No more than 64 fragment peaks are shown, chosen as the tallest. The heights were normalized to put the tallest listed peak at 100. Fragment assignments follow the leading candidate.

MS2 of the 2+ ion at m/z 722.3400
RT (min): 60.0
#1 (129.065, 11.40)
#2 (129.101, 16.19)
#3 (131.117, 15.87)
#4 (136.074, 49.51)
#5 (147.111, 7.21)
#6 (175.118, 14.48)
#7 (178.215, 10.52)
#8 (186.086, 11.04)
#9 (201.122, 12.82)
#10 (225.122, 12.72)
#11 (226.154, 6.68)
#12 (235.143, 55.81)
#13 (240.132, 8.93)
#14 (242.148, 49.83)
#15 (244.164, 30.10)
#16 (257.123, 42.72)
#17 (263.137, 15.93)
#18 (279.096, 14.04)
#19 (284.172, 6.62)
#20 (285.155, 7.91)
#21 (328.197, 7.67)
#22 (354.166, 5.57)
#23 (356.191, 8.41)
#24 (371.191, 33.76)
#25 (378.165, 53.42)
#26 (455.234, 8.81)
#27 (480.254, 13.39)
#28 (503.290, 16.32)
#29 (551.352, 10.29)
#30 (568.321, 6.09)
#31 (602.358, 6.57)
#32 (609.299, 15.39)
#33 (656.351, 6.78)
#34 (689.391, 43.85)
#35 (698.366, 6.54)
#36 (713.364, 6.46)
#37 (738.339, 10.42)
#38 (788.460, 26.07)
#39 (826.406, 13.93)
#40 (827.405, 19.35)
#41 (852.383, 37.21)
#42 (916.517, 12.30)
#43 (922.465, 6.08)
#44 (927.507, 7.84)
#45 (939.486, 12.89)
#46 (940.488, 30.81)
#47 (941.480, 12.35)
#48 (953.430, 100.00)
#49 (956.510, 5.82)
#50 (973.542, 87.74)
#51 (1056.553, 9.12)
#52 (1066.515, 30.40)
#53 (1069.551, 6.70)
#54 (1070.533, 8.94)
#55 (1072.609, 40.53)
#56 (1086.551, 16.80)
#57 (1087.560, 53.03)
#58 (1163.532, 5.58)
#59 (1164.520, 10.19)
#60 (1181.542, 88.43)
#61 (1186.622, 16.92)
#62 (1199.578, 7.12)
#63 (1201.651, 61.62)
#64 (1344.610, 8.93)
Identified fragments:
y1 +R 175.118
y4 +SFA 480.254
y5 +E 609.299
y6 +E 738.339
y7 +N 852.383
y8 +T 953.430
y9 +I 1066.515
y10 +D 1181.542
y11 +Y 1344.610
b2 +VY 263.137
b3 +D 378.165
y10-H2O 1163.532
y10-NH3 1164.520
a2 235.143
imm. Y 136.074
Peptide: VYDITNEESFAR
Confidence: 0.99
Formula: C63H94N16O23
Mass error: -1.6 ppm
Share of listed intensity explained: 36%
Cleavages seen: 9 of 11
Species: Homo sapiens
Stretches of unproven order: S9-A11

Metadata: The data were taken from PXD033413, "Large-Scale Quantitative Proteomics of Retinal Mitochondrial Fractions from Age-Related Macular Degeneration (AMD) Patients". The analysed material came from Homo sapiens. Sample conditions: material: retinal pigment epithelium, organelle-enriched fraction; clinical group: early AMD (Minnesota Grading System stage 2). Digested with trypsin. The instrument used was Orbitrap Fusion Lumos.